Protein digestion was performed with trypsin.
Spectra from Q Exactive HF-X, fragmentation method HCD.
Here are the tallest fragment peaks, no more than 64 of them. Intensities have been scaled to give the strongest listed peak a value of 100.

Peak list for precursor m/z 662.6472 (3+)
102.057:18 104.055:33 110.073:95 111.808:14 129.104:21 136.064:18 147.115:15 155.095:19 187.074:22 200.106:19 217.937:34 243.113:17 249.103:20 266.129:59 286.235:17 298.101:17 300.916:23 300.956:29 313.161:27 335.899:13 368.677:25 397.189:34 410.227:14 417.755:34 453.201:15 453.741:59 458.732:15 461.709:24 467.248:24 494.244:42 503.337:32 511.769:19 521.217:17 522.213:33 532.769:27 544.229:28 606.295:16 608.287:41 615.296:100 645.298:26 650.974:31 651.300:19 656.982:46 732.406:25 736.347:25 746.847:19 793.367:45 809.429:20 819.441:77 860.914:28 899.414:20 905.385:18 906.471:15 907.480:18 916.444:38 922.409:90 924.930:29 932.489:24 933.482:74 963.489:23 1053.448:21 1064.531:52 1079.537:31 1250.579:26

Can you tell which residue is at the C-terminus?
K, that is, lysine.

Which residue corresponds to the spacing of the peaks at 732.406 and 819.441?
The gap comes to 87.035. The residue that fits is serine (S), residue mass 87.032.

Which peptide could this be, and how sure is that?
HQLDNQGEMNSNDSIRK
Chance of being right: 0.90

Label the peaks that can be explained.
110.07 immonium H, 922.41 b8, 819.44 y7, 933.48 y8, 266.13 b2, 1064.53 y9, 656.98 p-NH3³⁺, 793.37 b7, 494.24 b4, 608.29 b5, 397.19 b7²⁺, 104.06 immonium M, 503.34 y4, 924.93 y16²⁺, 860.91 y15²⁺, 532.77 y9²⁺, 1250.58 y11, 732.41 y6, 368.68 b6²⁺, 736.35 b6, 467.25 y8²⁺, 461.71 b8²⁺, 187.07 int GE, 1053.45 b9, 129.10 y1-H2O, 249.10 b2-NH3, 746.85 y13²⁺, 102.06 immonium E, 905.39 b8-NH3, 243.11 int NQ, 453.20 b8-NH3²⁺, 147.12 y1, 458.73 y8-NH3²⁺, 410.23 y7²⁺

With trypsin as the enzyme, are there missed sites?
The enzyme failed to cut after R16, giving a count of 1.